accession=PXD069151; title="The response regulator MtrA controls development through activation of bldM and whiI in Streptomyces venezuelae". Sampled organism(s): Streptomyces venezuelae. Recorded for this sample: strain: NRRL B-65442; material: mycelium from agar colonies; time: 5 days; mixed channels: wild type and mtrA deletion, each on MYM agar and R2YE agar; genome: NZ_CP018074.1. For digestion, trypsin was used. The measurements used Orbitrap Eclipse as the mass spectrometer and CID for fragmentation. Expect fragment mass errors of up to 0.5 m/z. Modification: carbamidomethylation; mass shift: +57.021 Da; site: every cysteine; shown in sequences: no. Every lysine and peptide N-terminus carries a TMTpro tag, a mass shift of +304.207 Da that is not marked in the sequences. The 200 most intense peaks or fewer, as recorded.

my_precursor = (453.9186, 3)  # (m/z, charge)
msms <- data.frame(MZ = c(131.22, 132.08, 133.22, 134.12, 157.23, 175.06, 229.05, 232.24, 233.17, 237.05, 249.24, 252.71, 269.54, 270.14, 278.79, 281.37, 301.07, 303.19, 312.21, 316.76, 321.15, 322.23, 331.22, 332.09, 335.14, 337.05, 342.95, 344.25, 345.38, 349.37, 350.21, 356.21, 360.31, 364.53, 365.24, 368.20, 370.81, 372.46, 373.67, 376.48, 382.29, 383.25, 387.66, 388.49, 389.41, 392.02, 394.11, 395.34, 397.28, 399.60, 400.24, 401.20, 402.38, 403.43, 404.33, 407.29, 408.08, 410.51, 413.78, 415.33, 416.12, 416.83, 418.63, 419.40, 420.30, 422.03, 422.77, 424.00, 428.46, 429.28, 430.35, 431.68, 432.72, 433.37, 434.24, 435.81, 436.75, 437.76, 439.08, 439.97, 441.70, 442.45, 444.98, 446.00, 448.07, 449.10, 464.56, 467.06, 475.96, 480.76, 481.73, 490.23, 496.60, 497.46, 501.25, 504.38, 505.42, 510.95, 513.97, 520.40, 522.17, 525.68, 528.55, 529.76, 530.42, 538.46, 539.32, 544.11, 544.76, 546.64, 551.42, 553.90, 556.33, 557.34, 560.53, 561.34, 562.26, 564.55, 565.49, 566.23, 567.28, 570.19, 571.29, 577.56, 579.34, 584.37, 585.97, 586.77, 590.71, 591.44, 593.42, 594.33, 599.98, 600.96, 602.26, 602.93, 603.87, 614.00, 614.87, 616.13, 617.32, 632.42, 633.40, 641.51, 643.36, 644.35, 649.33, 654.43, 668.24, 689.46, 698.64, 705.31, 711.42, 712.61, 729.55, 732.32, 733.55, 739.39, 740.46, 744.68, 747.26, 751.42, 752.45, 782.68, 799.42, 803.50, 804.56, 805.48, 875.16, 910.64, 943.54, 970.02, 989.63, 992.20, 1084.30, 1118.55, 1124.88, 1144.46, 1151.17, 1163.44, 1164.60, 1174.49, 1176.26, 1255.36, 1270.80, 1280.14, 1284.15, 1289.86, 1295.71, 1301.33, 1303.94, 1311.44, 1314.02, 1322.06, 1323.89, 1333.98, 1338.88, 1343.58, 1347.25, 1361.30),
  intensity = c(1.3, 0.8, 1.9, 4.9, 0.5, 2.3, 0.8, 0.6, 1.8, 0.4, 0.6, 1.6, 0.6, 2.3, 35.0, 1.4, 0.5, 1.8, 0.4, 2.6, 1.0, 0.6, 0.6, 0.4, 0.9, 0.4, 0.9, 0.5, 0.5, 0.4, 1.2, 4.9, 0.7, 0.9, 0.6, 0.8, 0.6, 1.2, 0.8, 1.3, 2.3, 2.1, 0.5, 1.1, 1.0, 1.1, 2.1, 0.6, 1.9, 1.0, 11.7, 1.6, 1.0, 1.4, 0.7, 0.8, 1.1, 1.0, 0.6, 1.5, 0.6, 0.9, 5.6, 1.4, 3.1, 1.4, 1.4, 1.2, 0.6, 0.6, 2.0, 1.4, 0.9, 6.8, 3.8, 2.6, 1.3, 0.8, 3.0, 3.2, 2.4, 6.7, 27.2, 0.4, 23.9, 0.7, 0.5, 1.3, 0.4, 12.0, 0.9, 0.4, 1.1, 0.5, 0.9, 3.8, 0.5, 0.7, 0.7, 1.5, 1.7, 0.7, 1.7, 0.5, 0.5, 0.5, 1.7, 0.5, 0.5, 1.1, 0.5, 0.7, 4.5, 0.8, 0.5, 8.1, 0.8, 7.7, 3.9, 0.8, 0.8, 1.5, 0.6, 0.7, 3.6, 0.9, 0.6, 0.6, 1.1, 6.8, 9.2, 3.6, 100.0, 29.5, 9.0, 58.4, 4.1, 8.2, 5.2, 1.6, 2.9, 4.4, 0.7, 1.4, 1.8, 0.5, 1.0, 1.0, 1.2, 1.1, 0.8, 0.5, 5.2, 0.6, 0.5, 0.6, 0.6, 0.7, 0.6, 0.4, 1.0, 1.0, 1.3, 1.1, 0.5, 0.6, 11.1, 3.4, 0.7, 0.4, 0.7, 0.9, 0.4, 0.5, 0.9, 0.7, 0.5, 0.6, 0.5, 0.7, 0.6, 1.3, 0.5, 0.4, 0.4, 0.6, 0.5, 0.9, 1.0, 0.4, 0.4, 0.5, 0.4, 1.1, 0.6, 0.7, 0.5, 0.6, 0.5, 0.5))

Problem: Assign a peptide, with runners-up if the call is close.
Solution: AQGAGDRPAGR
ID confidence: 99%
Lower-ranked matches: nothing close

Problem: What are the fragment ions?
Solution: 175.06 y1 +R; 400.24 y4 +PAG; 556.33 y5 +R; 278.79 y5^2; 504.38 b2 +AQ; 561.34 b3 +G; 632.42 b4 +A; 804.56 b6 +GD; 480.76 b7^2 +R; 593.42 b10^2 +PAG; 382.29 y4-18; 711.42 y7-17; 448.07 parent-18^3; 401.20 y4+i; 505.42 b2+i; 557.34 y5+i; 562.26 b3+i; 633.40 b4+i; 712.61 y7-17+i; 805.48 b6+i

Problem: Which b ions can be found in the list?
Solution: b2, b3, b4, b6, b7 and b10.

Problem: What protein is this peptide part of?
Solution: Small ribosomal subunit protein uS3 (rpsC, A0A5P2DLV7), residues 229 to 239.